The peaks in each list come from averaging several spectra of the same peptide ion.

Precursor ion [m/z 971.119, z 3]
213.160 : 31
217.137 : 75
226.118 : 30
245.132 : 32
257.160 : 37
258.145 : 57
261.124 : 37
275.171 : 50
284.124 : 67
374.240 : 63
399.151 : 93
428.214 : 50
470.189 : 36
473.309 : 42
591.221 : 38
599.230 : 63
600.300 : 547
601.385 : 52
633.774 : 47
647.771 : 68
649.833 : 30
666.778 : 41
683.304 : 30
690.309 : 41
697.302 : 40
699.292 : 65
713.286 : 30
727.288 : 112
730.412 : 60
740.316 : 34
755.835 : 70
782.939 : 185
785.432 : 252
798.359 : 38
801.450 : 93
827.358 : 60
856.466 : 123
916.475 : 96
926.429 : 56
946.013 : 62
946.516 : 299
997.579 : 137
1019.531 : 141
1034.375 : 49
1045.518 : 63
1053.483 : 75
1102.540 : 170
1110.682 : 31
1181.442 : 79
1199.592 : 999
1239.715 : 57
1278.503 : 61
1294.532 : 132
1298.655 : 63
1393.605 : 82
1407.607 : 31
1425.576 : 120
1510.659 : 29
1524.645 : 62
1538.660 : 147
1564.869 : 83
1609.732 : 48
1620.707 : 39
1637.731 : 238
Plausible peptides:
- M(ox)ICYGASSHNLC(cam)FLVPGEDAEQVVQK	moderate
- MICYGASSH(ox)NLC(cam)FLVPGEDAEQVVQK	very low
The fragments leave the site open.
Protein: Lysine-sensitive aspartokinase 3 (lysC, P08660) | Protein positions: 417-442 | Organism: Escherichia coli
Peak labels under the best match: y2 = 275.171; y3 = 374.240; y4 = 473.309; y6 = 730.412; y7 = 801.450; y8 = 916.475; y9 = 1045.518; y10 = 1102.540; y11 = 1199.592; y11++ = 600.300; y12 = 1298.655; y12++ = 649.833; b2 = 261.124; y2-H2O = 257.160; y2-NH3 = 258.145; int. PGE = 284.124; int. PGED = 399.151; int. AEQV = 428.214; int. PGEDA = 470.189; int. PGEDAE = 599.230

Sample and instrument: Taxonomy: Escherichia coli. Fragmentation = HCD.